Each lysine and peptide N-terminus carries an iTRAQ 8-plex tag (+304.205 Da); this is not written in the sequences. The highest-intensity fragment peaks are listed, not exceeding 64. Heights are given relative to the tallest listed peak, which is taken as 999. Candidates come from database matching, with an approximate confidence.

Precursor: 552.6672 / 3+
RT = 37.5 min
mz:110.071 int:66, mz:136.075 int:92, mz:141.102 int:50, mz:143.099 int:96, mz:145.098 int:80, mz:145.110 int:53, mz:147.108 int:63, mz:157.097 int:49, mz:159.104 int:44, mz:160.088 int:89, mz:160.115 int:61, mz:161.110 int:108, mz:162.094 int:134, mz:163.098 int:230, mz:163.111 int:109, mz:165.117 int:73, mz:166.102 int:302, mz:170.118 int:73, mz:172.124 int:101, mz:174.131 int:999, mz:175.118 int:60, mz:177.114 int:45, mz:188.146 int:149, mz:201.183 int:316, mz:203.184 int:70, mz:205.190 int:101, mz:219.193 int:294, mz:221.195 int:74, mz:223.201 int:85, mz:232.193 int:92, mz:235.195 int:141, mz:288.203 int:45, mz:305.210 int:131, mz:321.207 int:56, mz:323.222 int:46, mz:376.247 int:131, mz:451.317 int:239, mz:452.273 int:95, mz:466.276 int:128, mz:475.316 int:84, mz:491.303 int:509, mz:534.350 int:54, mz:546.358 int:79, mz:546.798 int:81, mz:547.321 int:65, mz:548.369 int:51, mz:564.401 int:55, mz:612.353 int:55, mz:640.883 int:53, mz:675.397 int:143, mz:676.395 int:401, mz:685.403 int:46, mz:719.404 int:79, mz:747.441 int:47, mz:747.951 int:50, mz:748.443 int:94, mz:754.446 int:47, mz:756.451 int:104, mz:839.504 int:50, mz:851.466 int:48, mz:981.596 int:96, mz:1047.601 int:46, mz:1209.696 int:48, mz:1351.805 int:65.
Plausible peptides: unidentified
Observed mass: 1654.980 Da

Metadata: Sample organism: Bos taurus. Digested with trypsin. Instrument: LTQ Orbitrap, HCD.